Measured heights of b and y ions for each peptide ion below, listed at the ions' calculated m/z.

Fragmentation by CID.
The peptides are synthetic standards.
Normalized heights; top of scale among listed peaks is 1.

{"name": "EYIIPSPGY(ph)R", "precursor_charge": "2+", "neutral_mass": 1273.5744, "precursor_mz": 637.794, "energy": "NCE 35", "mz": [293.113, 330.131, 378.657, 406.197, 418.149, 435.199, 475.170, 491.742, 519.281, 572.223, 573.273, 616.334, 659.255, 703.366, 756.308, 869.392, 982.476, 1100.470], "intensity": [0.08, 0.01, 0.04, 0.19, 0.02, 0.16, 0.01, 0.08, 0.20, 0.07, 0.03, 0.07, 0.03, 0.02, 1.00, 0.28, 0.02, 0.03], "label": ["b(2)", "y(5)++", "y(6)++", "b(3)", "y(2)", "y(7)++", "y(3)", "y(8)++", "b(4)", "y(4)", "y(9)++", "b(5)", "y(5)", "b(6)", "y(6)", "y(7)", "y(8)", "b(9)"]}

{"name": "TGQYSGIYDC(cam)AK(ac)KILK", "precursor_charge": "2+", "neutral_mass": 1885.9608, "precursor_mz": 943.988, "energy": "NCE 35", "mz": [287.135, 373.281, 450.198, 501.376, 509.292, 537.230, 590.823, 594.252, 671.481, 675.876, 693.803, 707.336, 719.392, 742.519, 757.851, 800.924, 814.393, 864.953, 870.399, 893.464, 902.549, 985.426, 1017.576, 1145.457, 1180.639, 1216.494, 1293.724, 1350.745, 1386.599, 1437.777, 1514.694, 1600.840, 1627.778, 1740.863], "intensity": [0.07, 0.10, 0.09, 0.17, 0.04, 0.07, 0.02, 0.05, 0.14, 0.09, 0.02, 0.22, 0.16, 0.10, 0.07, 0.41, 0.17, 0.16, 0.19, 0.13, 0.79, 0.21, 0.45, 0.04, 1.00, 0.05, 0.15, 0.46, 0.14, 0.39, 0.07, 0.08, 0.17, 0.08], "label": ["b(3)", "y(3)", "b(4)", "y(4)", "y(8)++", "b(5)", "y(9)++", "b(6)", "y(5)", "y(11)++", "b(12)++", "b(7)", "y(12)++", "y(6)", "b(13)++", "y(13)++", "b(14)++", "y(14)++", "b(8)", "y(15)++", "y(7)", "b(9)", "y(8)", "b(10)", "y(9)", "b(11)", "y(10)", "y(11)", "b(12)", "y(12)", "b(13)", "y(13)", "b(14)", "b(15)"]}

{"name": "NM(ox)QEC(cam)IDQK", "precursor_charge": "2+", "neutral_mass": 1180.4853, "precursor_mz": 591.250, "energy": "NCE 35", "mz": [262.086, 275.171, 332.160, 390.198, 460.711, 503.282, 519.187, 534.228, 663.313, 679.217, 792.356, 907.328, 920.414, 1035.387], "intensity": [0.41, 0.51, 0.02, 1.00, 0.05, 0.28, 0.29, 0.44, 0.52, 0.11, 0.81, 0.69, 0.84, 0.20], "label": ["b(2)", "y(2)", "y(5)++", "y(3)", "y(7)++", "y(4)", "b(4)", "y(8)++", "y(5)", "b(5)", "y(6)", "b(7)", "y(7)", "b(8)"]}

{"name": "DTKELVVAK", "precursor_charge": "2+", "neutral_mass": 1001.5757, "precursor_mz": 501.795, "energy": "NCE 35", "mz": [218.150, 317.218, 393.758, 416.287, 444.282, 474.219, 529.371, 587.304, 658.413, 686.372, 785.440, 786.508, 856.477], "intensity": [0.04, 0.04, 0.21, 0.03, 1.00, 0.03, 0.08, 0.02, 0.24, 0.03, 0.04, 0.07, 0.04], "label": ["y(2)", "y(3)", "y(7)++", "y(4)", "y(8)++", "b(4)", "y(5)", "b(5)", "y(6)", "b(6)", "b(7)", "y(7)", "b(8)"]}

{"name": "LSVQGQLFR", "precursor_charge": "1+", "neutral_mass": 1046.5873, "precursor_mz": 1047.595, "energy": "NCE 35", "mz": [322.187, 428.250, 435.271, 485.272, 563.330, 613.330, 620.352, 726.414, 748.410, 847.478, 873.483, 934.510], "intensity": [0.23, 0.29, 0.34, 0.23, 0.37, 0.63, 0.80, 0.60, 0.49, 1.00, 0.23, 0.43], "label": ["y(2)", "b(4)", "y(3)", "b(5)", "y(4)", "b(6)", "y(5)", "b(7)", "y(6)", "y(7)", "b(8)", "y(8)"]}